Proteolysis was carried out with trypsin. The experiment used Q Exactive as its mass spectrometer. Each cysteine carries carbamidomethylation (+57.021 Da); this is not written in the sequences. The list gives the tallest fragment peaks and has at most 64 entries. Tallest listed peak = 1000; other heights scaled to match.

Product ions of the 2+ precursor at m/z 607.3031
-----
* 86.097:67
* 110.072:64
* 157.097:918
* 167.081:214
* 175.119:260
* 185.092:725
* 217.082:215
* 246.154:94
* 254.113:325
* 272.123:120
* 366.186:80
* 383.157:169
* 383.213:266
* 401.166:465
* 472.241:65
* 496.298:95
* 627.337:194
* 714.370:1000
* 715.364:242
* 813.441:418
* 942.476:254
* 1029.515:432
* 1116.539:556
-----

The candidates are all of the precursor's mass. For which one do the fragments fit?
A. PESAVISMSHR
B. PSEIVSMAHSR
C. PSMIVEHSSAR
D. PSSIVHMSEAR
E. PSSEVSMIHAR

E. The b and y ions that match come to 2 for A, 4 for B, 5 for C, 7 for D and 13 for E.

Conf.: very high, 99%
Explained peaks:
| m/z | ion |
|---|---|
| 175.119 | y_1 |
| 246.154 | y_2 |
| 383.213 | y_3 |
| 496.298 | y_4 |
| 627.337 | y_5 |
| 714.370 | y_6 |
| 813.441 | y_7 |
| 942.476 | y_8 |
| 1029.515 | y_9 |
| 1116.539 | y_10 |
| 185.092 | b_2 |
| 272.123 | b_3 |
| 401.166 | b_4 |
| 366.186 | y_3-NH3 |
| 167.081 | b_2-H2O |
| 254.113 | b_3-H2O |
| 383.157 | b_4-H2O |
| 157.097 | a_2 |
| 217.082 | internal-SE |
| 86.097 | L/I immonium |
| 110.072 | H immonium |